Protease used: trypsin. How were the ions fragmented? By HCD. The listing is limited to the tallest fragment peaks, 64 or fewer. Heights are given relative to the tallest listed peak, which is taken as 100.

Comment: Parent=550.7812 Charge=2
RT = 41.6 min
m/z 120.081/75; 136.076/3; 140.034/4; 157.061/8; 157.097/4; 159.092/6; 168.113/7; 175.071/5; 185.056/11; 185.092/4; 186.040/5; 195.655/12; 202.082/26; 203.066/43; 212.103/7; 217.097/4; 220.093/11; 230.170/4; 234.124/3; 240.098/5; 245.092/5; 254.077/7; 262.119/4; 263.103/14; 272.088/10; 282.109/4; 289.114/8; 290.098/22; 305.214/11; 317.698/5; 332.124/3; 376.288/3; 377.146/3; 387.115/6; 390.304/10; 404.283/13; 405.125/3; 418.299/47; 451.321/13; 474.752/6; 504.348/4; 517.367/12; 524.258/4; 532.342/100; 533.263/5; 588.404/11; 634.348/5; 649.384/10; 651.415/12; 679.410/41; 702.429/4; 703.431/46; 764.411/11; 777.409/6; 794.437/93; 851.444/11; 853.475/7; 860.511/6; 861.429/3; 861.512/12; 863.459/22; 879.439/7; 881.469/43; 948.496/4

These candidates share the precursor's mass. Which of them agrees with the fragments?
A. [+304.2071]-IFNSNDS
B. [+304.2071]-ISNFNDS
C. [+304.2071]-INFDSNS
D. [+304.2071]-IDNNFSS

C
In terms of matched b and y ions, the counts are 2 for A, 1 for B, 6 for C and 1 for D.

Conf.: high
Interpreted peaks: 532.342 b2+; 794.437 b4+; 120.081 Imm-F; 418.299 b1+; 881.469 b5+; 203.066 y2-NH3+; 679.410 b3+; 202.082 y2-H2O+; 863.459 b5-H2O+; 290.098 y3-NH3+; 263.103 int. FD; 651.415 a3+; 305.214 tag ion; 220.093 y2+; 390.304 a1+; 289.114 y3-H2O+; 853.475 a5+; 777.409 b4-NH3+; 262.119 int. NF; 504.348 a2+; 377.146 int. NFD; 405.125 y4-NH3+; 234.124 int. NF-CO